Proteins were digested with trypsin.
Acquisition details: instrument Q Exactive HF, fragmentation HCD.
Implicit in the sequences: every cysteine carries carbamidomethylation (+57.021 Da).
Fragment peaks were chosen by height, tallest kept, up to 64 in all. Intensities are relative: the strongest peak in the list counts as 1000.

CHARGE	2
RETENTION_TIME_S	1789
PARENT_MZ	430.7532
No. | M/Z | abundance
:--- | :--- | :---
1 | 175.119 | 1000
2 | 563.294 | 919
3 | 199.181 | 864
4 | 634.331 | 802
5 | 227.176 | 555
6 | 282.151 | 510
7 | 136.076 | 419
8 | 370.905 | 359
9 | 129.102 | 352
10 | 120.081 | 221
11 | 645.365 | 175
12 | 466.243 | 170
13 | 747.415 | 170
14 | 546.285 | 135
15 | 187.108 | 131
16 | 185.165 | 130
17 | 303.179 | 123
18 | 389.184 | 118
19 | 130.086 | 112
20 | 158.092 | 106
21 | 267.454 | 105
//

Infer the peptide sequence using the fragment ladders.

The precursor at m/z 430.7532, charge 2+, has a neutral mass of 859.492 Da.

For the y series, read from the C-terminus and start from water plus a proton (19.018):
y1 175.119: +156.101 = R
y2 303.179: +128.060 = Q
y3 466.243: +163.064 = Y
y4 563.294: +97.051 = P
y5 634.331: +71.037 = A
y6 747.415: +113.084 = L/I
Taking the last y ion from MH+ leaves 113.08 = L/I

This spectrum was matched to LLAPYQR, which has a computed mass of 859.492 Da. The steps do not tell L from I, so the letters chosen there are not shown by the ladders.

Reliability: confident
Fragment ions: 136.076 (imm. Y); 158.092 (y1-NH3); 175.119 (y1); 199.181 (a2); 227.176 (b2); 282.151 (y4²⁺); 303.179 (y2); 389.184 (PYQ internal); 466.243 (y3); 563.294 (y4); 634.331 (y5); 747.415 (y6)